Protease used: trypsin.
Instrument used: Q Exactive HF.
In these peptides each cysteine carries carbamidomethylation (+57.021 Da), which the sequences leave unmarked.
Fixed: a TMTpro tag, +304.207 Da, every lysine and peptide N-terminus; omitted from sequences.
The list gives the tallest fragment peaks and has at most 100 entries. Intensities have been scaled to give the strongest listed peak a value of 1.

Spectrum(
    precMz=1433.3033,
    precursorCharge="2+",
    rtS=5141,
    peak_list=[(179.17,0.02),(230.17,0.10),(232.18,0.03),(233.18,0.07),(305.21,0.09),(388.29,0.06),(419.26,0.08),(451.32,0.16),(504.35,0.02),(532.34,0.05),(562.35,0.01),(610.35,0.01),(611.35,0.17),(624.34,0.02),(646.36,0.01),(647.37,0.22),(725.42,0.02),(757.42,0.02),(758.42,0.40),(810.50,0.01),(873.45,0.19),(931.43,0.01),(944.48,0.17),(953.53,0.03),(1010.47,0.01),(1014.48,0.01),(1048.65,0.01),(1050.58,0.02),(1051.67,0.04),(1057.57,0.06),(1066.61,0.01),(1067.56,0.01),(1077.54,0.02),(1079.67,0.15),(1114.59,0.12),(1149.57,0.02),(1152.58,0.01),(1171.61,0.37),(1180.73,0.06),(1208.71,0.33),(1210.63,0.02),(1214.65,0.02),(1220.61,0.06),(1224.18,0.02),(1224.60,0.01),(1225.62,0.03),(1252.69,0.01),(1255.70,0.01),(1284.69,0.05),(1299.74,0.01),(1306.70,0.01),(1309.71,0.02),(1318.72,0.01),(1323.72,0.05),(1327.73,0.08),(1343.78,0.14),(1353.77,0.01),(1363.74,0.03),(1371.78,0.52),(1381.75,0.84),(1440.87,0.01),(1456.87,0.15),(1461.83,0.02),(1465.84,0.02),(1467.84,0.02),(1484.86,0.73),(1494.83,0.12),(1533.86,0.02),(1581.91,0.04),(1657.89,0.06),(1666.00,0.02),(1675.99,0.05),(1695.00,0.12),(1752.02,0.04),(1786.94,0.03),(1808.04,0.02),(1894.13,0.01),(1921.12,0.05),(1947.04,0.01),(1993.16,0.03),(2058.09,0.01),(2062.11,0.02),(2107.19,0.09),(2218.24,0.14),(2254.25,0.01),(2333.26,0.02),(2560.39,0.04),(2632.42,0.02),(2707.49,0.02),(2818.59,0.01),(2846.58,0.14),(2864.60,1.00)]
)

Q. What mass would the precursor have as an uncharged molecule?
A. 2864.592 Da, the result of (m/z minus 1.00728) times 2.

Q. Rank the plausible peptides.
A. {"NLDKEYLPIGGLADFCK": "99%"}

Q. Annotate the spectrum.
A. 451.32 (y1), 611.35 (y2), 758.42 (y3), 873.45 (y4), 944.48 (y5), 1057.57 (y6), 1114.59 (y7), 1171.61 (y8), 1284.69 (y9), 1381.75 (y10), 1494.83 (y11), 1657.89 (y12), 1786.94 (y13), 1224.18 (y16++), 419.26 (b1), 532.34 (b2), 647.37 (b3), 1079.67 (b4), 1208.71 (b5), 1371.78 (b6), 1484.86 (b7), 1581.91 (b8), 1695.00 (b9), 1752.02 (b10), 1993.16 (b13), 1363.74 (y10-H2O), 1353.77 (b6-H2O), 1467.84 (b7-NH3), 504.35 (a2), 1051.67 (a4), 1343.78 (a6), 1456.87 (a7), 562.35 (int(KE)), 725.42 (int(KEY)), 305.21 (cleaved tag)

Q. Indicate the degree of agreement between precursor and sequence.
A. The mass error is -0.3 ppm, as the calculated m/z is 1433.3037.

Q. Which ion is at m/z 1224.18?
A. The ion observed at m/z 1224.18 is y16++. It represents the last 16 residues (LDKEYLPIGGLADFCK), charge 2+.